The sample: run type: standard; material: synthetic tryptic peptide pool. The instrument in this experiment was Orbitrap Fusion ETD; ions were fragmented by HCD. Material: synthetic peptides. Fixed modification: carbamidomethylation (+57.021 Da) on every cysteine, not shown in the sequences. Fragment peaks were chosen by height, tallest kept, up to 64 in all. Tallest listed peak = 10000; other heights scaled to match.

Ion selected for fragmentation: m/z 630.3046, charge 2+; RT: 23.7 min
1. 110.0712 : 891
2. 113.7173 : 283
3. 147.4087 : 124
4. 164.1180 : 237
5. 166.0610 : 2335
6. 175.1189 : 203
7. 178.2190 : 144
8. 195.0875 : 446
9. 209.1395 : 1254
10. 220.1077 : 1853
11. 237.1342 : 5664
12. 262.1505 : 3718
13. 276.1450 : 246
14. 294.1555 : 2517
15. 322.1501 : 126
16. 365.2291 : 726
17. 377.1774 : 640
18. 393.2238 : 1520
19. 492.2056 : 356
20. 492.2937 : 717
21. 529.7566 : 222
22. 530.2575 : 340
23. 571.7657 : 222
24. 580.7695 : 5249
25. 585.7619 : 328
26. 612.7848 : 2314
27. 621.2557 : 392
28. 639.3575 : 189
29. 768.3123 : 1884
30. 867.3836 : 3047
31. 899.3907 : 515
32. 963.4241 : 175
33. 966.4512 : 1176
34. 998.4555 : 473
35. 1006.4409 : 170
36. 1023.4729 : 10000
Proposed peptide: VHGVVFEDDSR, 0.99
Chemical formula: C54H82N16O19 | Monoisotopic mass: 1258.5942 Da | Mass error: +0.3 ppm | Matched intensity: 81% | Backbone bonds with an ion: 10 of 10 | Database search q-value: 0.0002
Interpreted peaks: 175.1189 [y1] | 262.1505 [y2] | 377.1774 [y3] | 492.2056 [y4] | 768.3123 [y6] | 867.3836 [y7] | 966.4512 [y8] | 1023.4729 [y9] | 580.7695 [y10(2+)] | 237.1342 [b2] | 294.1555 [b3] | 393.2238 [b4] | 492.2937 [b5] | 639.3575 [b6] | 998.4555 [b9] | 1006.4409 [y9-NH3] | 571.7657 [y10-H2O(2+)] | 276.1450 [b3-H2O] | 209.1395 [a2] | 365.2291 [a4] | 195.0875 [internal HG] | 110.0712 [H immonium]